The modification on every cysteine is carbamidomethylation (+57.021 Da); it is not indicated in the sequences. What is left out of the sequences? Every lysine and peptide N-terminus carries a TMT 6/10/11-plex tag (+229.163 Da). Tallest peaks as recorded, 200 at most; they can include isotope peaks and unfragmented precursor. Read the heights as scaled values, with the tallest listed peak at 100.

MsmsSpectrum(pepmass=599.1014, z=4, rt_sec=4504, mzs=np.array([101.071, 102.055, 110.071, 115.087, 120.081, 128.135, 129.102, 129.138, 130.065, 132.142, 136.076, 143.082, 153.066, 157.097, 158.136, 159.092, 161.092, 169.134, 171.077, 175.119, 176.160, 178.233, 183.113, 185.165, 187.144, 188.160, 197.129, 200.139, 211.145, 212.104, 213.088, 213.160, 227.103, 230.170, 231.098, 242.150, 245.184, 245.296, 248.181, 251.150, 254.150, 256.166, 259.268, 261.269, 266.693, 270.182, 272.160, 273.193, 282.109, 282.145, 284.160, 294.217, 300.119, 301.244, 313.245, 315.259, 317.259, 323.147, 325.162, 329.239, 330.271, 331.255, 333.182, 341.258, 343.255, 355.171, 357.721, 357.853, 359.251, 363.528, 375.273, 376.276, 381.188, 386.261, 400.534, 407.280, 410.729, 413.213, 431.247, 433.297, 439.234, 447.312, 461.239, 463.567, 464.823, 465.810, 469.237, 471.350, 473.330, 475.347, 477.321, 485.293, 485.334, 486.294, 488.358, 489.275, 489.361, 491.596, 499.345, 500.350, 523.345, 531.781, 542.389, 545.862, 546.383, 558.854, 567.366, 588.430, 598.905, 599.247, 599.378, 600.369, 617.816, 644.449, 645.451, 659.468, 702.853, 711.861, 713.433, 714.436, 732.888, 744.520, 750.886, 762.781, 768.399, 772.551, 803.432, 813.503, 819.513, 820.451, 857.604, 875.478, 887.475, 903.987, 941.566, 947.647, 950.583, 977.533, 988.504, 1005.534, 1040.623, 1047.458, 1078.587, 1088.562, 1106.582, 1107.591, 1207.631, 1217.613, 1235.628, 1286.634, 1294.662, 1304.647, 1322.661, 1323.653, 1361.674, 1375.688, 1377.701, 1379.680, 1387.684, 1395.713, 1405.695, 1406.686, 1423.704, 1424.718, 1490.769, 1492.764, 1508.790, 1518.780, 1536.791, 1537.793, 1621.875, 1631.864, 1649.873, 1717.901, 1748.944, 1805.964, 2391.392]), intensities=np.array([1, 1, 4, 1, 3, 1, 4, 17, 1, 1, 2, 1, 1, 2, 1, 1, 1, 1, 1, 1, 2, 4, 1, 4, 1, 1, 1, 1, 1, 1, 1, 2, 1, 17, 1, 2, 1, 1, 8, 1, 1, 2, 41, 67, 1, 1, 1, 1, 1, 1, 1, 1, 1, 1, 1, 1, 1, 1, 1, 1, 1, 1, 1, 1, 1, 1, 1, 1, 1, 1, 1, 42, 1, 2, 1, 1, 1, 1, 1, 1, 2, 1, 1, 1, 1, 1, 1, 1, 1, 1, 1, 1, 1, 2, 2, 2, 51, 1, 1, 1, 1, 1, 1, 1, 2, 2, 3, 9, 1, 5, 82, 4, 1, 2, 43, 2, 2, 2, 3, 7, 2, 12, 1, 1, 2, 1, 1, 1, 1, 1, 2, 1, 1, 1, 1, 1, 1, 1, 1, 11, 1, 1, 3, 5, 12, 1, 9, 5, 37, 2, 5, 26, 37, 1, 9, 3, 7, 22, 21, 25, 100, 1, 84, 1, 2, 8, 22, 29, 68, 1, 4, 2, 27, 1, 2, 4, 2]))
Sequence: VRDGYGQTESTLLVGVLK
How sure: 99%
Next best: none found
Chemical formula: C101[13C]8H183N25[15N]2O32; Monoisotopic mass: 2392.3732 Da; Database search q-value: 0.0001; From protein: Uncharacterized acyl--CoA ligase YtcI (ytcI, C0SPB0); Position in protein: 315-332; Observed mass: 2392.376 Da; Order taken from the database: R2-Y5, G6-Q7
Peak assignments:
immonium Q	101.071
immonium E	102.055
reporter ion	128.135
int VG-CO	129.102
reporter ion	129.138
immonium Y	136.076
int VG	157.097
int LV-CO	185.165
int TE-H2O	213.088
int LV	213.160
intact tag	230.170
int TE	231.098
y2^2	245.184
int VGV	256.166
int LVG	270.182
a1	301.244
b1	329.239
y1-NH3	359.251
y1	376.276
b5^2	410.729
y2-H2O	471.350
y2	489.361
y3	588.430
y4	645.451
y5	744.520
b5-NH3	803.432
b5	820.451
y6	857.604
a7	977.533
b7-NH3	988.504
b7	1005.534
a8	1078.587
b8-H2O	1088.562
b8	1106.582
b8+i	1107.591
a9	1207.631
b9-H2O	1217.613
b9	1235.628
a10	1294.662
b10-H2O	1304.647
b10	1322.661
b10+i	1323.653
a11	1395.713
b11-H2O	1405.695
b11-H2O+i	1406.686
b11	1423.704
b11+i	1424.718
a12	1508.790
b12-H2O	1518.780
b12	1536.791
b12+i	1537.793
a13	1621.875
b13-H2O	1631.864
b13	1649.873
b14	1748.944
b15	1805.964

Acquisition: The sample under study is from Bacillus subtilis PY79. Recorded for this sample: strain: PY79; material: mature spores; extract: high pH reversed-phase peptide fraction; fraction: 5. Proteolysis was carried out with trypsin. MS instrument: Orbitrap Fusion.